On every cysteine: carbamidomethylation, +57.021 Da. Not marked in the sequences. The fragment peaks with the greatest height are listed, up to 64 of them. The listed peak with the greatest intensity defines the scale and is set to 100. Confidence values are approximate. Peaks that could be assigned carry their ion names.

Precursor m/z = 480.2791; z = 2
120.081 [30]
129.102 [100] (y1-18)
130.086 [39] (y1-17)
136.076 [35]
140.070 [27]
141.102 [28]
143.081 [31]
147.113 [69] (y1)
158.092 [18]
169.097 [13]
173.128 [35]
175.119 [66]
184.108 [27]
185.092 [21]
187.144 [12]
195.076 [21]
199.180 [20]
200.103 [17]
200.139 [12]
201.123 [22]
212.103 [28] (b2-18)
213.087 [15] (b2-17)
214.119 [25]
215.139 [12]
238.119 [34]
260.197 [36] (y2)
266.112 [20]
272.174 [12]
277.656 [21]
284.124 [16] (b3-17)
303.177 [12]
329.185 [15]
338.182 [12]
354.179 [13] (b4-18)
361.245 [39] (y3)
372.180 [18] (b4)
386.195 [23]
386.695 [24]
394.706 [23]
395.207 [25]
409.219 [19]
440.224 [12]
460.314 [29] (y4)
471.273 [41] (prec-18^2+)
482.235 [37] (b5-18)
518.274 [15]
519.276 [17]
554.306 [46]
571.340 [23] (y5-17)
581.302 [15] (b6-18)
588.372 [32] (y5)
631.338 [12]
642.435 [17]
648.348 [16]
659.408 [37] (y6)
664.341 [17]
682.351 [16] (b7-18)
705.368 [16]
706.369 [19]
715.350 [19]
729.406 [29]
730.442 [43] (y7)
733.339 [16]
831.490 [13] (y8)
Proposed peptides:
1) QTAAQVTLK: 99%
Molecular formula: C41H74N12O14
Calculated mass: 958.5447 Da
Protein's organism: Homo sapiens
Precursor neutral mass: 958.544 Da
Order not shown by the fragments: none

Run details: Sample from Homo sapiens. Sample conditions: strain: Flp-In 293 T-REx; material: cells; genotype: BirA*-GR3KR SUMOylation-deficient glucocorticoid receptor (K277,293,703R), tetracycline-inducible; treatment: vehicle (ethanol); time: 6 h; extract: Strep-Tactin biotin pull-down. Proteins were digested with trypsin. Instrument and fragmentation method: LTQ Orbitrap Elite, HCD.